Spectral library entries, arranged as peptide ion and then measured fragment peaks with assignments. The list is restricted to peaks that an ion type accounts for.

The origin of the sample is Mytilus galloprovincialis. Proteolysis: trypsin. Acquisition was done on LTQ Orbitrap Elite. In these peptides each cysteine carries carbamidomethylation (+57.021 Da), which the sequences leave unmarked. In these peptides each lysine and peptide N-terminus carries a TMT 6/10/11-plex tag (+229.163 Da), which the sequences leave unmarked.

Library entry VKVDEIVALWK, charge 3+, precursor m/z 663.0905
159.092; 20.6 immonium W
230.170; 94.1 whole tag
301.244; 8.5 a1
329.239; 12.2 b1
376.276; 49.3 y1
515.322; 19.5 b5++
562.355; 100.0 y2
572.362; 4.3 KVD internal
621.400; 4.8 b7++
675.439; 44.5 y3
746.476; 80.1 y4
845.546; 41.3 y5
900.591; 40.4 b4
1001.636; 20.0 a5
1029.637; 49.8 b5
1087.670; 16.7 y7
1114.721; 7.4 a6
1142.719; 35.6 b6
1202.705; 7.8 y8
1241.787; 28.7 b7
1312.823; 24.3 b8
Probability correct: 0.99

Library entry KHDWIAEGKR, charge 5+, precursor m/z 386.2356
102.055; 4.7 immonium E
110.071; 62.3 immonium H
159.092; 100.0 immonium W
175.119; 15.6 y1
230.170; 67.2 whole tag
359.724; 3.2 y4++
587.429; 5.9 b1
615.365; 3.4 AEGK internal
701.415; 5.1 y4-NH3
772.449; 5.7 y5-NH3
789.480; 13.8 y5
839.515; 29.7 b3
902.560; 8.5 y6
Probability correct: 0.99

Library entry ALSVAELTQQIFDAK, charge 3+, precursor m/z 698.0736
101.070; 5.9 immonium Q
102.055; 10.9 immonium E
230.114; 8.1 TQ internal
230.170; 20.7 whole tag
257.124; 5.1 QQ internal
301.207; 5.3 b1
376.277; 13.8 y1
414.291; 6.4 b2
447.314; 26.6 y2
501.324; 16.5 b3
562.340; 22.8 y3
572.399; 3.9 a4
582.377; 5.7 b4-H2O
600.392; 35.4 b4
671.430; 46.2 b5
709.407; 54.1 y4
772.477; 13.5 a6
800.472; 100.0 b6
822.495; 17.3 y5
885.555; 4.8 a7
913.558; 26.9 b7
933.525; 5.1 y6-NH3
1014.596; 8.6 b8
Probability correct: 0.99